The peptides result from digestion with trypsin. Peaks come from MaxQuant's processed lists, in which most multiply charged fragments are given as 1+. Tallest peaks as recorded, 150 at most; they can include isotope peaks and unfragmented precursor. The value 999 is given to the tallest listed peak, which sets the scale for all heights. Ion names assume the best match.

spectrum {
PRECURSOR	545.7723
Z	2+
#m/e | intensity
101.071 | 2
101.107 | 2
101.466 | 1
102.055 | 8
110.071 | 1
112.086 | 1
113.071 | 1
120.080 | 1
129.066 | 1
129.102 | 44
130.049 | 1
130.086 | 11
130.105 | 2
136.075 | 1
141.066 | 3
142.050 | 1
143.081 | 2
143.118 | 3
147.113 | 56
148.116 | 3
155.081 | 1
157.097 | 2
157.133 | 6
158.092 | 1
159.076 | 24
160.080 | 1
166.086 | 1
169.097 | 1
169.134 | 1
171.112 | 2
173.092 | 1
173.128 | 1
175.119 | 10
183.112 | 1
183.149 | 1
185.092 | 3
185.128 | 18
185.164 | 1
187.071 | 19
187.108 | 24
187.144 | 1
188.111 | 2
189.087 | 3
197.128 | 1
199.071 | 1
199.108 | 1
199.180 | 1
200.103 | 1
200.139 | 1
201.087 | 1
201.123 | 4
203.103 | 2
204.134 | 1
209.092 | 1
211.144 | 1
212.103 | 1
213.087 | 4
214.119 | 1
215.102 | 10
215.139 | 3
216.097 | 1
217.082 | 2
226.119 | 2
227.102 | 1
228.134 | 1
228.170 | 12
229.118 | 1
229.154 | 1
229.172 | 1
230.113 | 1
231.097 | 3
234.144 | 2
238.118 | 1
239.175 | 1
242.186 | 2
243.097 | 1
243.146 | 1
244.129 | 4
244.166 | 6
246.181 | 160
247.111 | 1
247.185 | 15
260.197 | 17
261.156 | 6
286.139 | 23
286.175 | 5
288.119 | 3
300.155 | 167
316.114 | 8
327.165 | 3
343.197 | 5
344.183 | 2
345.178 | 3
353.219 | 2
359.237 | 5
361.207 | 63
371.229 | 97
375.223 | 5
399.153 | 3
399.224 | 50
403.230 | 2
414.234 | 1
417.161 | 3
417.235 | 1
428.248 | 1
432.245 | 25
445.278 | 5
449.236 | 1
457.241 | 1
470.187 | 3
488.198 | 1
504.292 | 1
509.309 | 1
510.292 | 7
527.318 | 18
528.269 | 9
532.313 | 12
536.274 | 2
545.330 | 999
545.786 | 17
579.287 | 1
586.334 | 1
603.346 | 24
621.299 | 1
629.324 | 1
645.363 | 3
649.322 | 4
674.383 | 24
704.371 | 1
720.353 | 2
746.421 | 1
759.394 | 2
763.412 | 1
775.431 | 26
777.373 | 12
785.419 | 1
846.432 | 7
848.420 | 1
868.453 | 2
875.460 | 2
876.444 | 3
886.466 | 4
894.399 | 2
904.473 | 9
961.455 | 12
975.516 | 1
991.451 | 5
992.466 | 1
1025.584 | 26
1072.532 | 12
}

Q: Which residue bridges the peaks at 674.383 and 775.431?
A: The gap comes to 101.048. The residue that fits is threonine (T), residue mass 101.048.

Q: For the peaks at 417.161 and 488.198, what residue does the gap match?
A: The gap comes to 71.037. The residue that fits is alanine (A), residue mass 71.037.

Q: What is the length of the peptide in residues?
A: The peptide is 11 residues long.

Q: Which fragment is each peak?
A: 147.11 y1; 246.18 y2; 445.28 y4; 532.31 y5; 603.35 y6; 674.38 y7; 775.43 y8; 904.47 y9; 975.52 y10; 187.07 b2; 316.11 b3; 417.16 b4; 488.20 b5; 129.10 y1-H2O; 130.09 y1-NH3; 228.17 y2-H2O; 229.15 y2-NH3; 428.25 y4-NH3; 886.47 y9-H2O; 399.15 b4-H2O; 470.19 b5-H2O; 159.08 a2; 288.12 a3; 212.10 internal AAS-H2O; 226.12 internal TAA-H2O; 230.11 internal AAS; 244.13 internal TAA; 101.07 immonium Q; 101.11 immonium K; 102.06 immonium E; 130.11 y1-H2O isotope; 148.12 y1 isotope; 160.08 a2 isotope; 229.17 y2-H2O isotope; 247.19 y2 isotope

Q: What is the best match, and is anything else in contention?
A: N(+0.98)AETAASAQVK
Certainty: 0.99

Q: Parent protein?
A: Heterogeneous nuclear ribonucleoprotein R (LOC104245871, A0A1U7YM09, Nicotiana sylvestris), residues 280 to 290 (other genes whose proteins hold it: 1).

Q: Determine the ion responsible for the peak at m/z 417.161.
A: Peak m/z 417.161 -> b4: the first 4 residues (NAET), charge 1+.

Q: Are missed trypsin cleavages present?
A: No, none.

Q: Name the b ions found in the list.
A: b2, b3, b4 and b5.